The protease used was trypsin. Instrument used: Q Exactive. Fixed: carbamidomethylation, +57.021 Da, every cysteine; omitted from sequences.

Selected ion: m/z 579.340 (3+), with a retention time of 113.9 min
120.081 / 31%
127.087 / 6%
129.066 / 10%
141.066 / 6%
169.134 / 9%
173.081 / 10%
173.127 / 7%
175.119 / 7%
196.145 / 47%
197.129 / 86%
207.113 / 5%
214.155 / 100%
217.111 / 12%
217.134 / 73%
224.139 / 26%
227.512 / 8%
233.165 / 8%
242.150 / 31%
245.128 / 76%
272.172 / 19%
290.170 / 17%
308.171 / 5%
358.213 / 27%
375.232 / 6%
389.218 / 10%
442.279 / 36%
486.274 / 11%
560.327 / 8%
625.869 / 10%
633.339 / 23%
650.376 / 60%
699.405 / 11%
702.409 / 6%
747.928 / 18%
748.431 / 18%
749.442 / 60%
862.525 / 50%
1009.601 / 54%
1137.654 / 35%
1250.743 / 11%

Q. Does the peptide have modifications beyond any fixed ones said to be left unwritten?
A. No modifications to list.

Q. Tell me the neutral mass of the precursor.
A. M = (m/z − 1.00728) × 3 = 1734.998 Da.

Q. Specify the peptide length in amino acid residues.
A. It contains 15 residues.

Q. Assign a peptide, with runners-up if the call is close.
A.
1) QLPFLQFIVAHGLPR (99%)

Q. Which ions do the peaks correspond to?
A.
* 175.119 = y1
* 272.172 = y2
* 442.279 = y4
* 290.170 = y5(2+)
* 650.376 = y6
* 749.442 = y7
* 862.525 = y8
* 1009.601 = y9
* 1137.654 = y10
* 1250.743 = y11
* 625.869 = y11(2+)
* 699.405 = y12(2+)
* 747.928 = y13(2+)
* 242.150 = b2
* 486.274 = b4
* 633.339 = y6-NH3
* 224.139 = b2-H2O
* 214.155 = a2
* 217.134 = internal-PF-CO
* 245.128 = internal-PF
* 308.171 = internal-VAH
* 358.213 = internal-LPF
* 389.218 = internal-FLQ
* 120.081 = F immonium
* 748.431 = y13(2+)+i

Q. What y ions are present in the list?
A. y1, y2, y4, y5, y6, y7, y8, y9, y10, y11, y12 and y13.

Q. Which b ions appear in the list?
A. b2 and b4.

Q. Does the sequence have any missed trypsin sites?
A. None.